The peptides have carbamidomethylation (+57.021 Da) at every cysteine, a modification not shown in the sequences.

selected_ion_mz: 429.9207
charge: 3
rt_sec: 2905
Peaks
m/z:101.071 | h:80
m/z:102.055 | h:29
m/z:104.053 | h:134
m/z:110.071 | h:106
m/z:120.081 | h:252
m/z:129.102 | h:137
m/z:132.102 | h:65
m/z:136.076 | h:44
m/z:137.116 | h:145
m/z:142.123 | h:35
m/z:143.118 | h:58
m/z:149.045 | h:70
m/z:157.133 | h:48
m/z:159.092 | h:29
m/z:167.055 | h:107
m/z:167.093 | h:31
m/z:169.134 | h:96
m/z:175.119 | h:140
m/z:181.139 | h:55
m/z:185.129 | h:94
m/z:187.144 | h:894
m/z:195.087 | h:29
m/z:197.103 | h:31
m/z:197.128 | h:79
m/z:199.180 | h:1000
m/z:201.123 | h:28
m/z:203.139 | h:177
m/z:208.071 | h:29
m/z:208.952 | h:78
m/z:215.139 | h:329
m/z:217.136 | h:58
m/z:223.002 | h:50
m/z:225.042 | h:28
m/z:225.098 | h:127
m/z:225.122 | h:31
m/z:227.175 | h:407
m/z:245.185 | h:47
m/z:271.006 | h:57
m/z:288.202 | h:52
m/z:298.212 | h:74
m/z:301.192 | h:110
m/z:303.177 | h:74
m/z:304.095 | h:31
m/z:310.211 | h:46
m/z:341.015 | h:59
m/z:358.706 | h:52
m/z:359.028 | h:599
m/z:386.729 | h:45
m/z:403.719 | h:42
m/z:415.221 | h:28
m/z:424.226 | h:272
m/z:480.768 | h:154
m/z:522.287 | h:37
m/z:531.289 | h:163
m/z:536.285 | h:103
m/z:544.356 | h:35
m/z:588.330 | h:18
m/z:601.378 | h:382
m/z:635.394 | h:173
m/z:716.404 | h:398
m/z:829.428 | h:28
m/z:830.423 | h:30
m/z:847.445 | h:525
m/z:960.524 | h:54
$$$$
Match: LLTLMDGLKQR (0.99)
PTMs: none; Monoisotopic mass: 1286.7380 Da; Protein: Transitional endoplasmic reticulum ATPase (VCP, P55072); Neutral mass: 1286.740 Da; Stretches of unproven order: L8-K9
Labelled peaks: 175.119 (y1) | 303.177 (y2) | 544.356 (y4) | 601.378 (y5) | 301.192 (y5²⁺) | 716.404 (y6) | 358.706 (y6²⁺) | 847.445 (y7) | 424.226 (y7²⁺) | 960.524 (y8) | 480.768 (y8²⁺) | 531.289 (y9²⁺) | 227.175 (b2) | 829.428 (y7-H2O) | 830.423 (y7-NH3) | 415.221 (y7-H2O²⁺) | 522.287 (y9-H2O²⁺) | 310.211 (b3-H2O) | 199.180 (a2) | 187.144 (int(LT-CO)) | 197.128 (int(LT-H2O)) | 215.139 (int(LT)) | 304.095 (int(MDG)) | 101.071 (immonium Q) | 104.053 (immonium M)

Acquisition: The biological source of the sample is Homo sapiens. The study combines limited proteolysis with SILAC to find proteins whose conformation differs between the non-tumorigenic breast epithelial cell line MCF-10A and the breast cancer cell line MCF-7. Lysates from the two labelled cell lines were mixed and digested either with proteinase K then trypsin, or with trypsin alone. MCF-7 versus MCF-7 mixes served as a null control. Fragmentation used: HCD.